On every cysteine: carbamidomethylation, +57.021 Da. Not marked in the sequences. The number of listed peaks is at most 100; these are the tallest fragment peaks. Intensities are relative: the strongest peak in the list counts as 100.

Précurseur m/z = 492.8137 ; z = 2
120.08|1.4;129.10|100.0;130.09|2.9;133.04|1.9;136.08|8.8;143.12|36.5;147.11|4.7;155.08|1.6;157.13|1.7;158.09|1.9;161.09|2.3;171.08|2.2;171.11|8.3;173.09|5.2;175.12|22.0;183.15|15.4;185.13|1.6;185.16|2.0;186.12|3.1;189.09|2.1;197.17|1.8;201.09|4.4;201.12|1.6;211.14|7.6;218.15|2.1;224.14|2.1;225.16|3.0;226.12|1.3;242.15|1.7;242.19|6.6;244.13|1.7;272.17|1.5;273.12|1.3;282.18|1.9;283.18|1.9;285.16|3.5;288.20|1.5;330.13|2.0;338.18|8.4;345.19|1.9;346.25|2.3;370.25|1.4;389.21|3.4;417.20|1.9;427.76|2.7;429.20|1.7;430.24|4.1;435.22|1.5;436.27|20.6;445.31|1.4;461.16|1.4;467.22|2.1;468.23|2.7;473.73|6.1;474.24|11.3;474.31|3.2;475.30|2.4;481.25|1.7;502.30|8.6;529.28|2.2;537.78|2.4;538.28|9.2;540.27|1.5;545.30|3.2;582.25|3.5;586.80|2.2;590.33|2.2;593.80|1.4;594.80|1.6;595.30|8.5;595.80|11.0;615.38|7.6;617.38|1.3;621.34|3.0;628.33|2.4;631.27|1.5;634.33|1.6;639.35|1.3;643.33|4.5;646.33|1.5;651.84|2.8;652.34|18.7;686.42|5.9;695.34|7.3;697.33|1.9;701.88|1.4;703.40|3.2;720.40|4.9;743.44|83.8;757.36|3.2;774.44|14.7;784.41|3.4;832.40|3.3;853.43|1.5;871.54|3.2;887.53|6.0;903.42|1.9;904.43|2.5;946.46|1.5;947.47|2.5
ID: LKGALLVDR
Confidence in the match: 99%
PTMs: none
Chemical formula: C44H81N13O12
Error: +0.1 ppm
Explained intensity: 28%
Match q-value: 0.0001
Measured neutral mass: 983.613 Da
Order not fixed by the main ion series: V7-D8
Identified fragments:
743.44  y7
175.12  y1
436.27  y8^2+
502.30  y4
615.38  y5
242.19  b2
686.42  y6
389.21  y3
871.54  y8
225.16  b2-NH3
427.76  y8-NH3^2+
158.09  y1-NH3
282.18  b3-NH3
370.25  b4
273.12  y2-NH3

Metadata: Sample source (organism): Dicentrarchus labrax. Sample conditions: material: blood serum. Digestion of the proteins employed trypsin. Which instrument? Orbitrap Exploris 480.